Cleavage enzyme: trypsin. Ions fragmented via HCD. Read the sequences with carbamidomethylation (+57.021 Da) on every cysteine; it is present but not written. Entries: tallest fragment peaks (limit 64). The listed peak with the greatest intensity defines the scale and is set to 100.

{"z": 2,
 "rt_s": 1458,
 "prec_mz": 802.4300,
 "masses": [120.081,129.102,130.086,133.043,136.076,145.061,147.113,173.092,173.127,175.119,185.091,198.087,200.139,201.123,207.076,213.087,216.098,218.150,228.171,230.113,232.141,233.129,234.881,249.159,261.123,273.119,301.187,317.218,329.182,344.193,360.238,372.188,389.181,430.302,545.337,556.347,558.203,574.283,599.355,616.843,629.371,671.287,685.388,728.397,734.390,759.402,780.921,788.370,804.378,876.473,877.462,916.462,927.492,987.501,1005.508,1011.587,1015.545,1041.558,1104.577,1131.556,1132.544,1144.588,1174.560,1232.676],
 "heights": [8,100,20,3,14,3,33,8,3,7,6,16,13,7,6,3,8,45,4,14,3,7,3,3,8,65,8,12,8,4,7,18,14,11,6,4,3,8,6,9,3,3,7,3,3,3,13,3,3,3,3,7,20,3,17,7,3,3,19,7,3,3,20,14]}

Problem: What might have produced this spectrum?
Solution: (+43.01)-TAGVKVETTEDLVAK, firm

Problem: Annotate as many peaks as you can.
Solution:
147.113 → y1+
218.150 → y2+
317.218 → y3+
430.302 → y4+
876.473 → y8+
1005.508 → y9+
1104.577 → y10+
1232.676 → y11+
616.843 → y11++
145.061 → b1+
216.098 → b2+
273.119 → b3+
372.188 → b4+
599.355 → b6+
728.397 → b7+
1174.560 → b11+
129.102 → y1-H2O+
130.086 → y1-NH3+
200.139 → y2-H2O+
201.123 → y2-NH3+
987.501 → y9-H2O+
198.087 → b2-H2O+
344.193 → a4+
228.171 → int. VK

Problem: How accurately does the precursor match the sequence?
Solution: The calculated m/z equals 802.4305; accordingly, the error equals -0.6 ppm.

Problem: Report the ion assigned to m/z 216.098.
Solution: The peak at m/z 216.098 is b2+: the first 2 residues (TA), charge 1+.

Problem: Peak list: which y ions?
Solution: y1, y2, y3, y4, y8, y9, y10 and y11.